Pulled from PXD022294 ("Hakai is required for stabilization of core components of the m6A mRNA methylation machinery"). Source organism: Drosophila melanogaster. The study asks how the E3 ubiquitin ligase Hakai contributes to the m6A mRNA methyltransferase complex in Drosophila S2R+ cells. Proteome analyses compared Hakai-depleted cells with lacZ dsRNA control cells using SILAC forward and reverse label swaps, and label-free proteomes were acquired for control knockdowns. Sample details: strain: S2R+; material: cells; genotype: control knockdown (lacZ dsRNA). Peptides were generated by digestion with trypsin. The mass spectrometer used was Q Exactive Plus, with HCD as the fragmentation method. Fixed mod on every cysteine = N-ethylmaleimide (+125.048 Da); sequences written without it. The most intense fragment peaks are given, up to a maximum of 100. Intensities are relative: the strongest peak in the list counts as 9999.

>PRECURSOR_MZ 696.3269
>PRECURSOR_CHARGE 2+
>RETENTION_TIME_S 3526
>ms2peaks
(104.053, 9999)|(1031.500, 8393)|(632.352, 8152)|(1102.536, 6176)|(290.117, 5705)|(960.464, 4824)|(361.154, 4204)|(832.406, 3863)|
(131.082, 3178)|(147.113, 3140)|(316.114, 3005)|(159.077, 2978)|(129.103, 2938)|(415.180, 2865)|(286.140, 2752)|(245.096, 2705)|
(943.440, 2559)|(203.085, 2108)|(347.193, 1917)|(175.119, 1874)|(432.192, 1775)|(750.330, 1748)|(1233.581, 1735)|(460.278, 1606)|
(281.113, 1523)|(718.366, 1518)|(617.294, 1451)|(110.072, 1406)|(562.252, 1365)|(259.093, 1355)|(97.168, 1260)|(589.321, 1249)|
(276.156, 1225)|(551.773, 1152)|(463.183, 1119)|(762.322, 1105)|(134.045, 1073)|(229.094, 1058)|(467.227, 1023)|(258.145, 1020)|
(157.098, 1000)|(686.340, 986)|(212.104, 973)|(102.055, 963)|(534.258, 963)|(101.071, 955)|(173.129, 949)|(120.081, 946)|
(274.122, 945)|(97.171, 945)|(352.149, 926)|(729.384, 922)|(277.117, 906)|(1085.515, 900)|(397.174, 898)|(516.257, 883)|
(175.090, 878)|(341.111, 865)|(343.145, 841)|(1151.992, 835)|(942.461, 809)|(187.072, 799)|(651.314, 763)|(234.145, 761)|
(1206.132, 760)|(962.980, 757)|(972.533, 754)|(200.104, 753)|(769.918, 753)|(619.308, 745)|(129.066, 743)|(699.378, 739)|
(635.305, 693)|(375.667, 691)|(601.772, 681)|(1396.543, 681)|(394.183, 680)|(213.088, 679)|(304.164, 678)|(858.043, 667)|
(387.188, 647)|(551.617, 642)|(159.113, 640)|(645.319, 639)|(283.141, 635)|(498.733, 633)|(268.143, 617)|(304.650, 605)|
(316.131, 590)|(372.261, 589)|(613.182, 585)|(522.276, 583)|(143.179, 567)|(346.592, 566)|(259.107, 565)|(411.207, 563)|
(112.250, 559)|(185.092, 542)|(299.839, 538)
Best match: SAMAAQNEELAEK - near certain, 99%
PTMs: none | Protein: Protein lava lamp (lva, Q8MSS1) | Position in protein: 431-443 | Taxon: Drosophila melanogaster
Assigned peaks: M immonium (104.053) | y(9) (1031.500) | y(10) (1102.536) | b(3) (290.117) | y(8) (960.464) | b(4) (361.154) | y(7) (832.406) | a(2) (131.082) | y(1) (147.113) | b(2) (159.077) | y(1)-H2O (129.103) | y(8)-NH3 (943.440) | int AM (203.085) | y(3) (347.193) | b(5) (432.192) | y(11) (1233.581) | y(4) (460.278) | y(6) (718.366) | y(11)^2+ (617.294) | int EE (259.093) | y(5) (589.321) | y(2) (276.156) | y(10)^2+ (551.773) | y(2)-H2O (258.145) | E immonium (102.055) | Q immonium (101.071) | int AMA (274.122) | y(10)-NH3 (1085.515) | y(9)^2+ (516.257) | int AM-CO (175.090) | b(4)-H2O (343.145) | y(8)-H2O (942.461) | int AQ (200.104)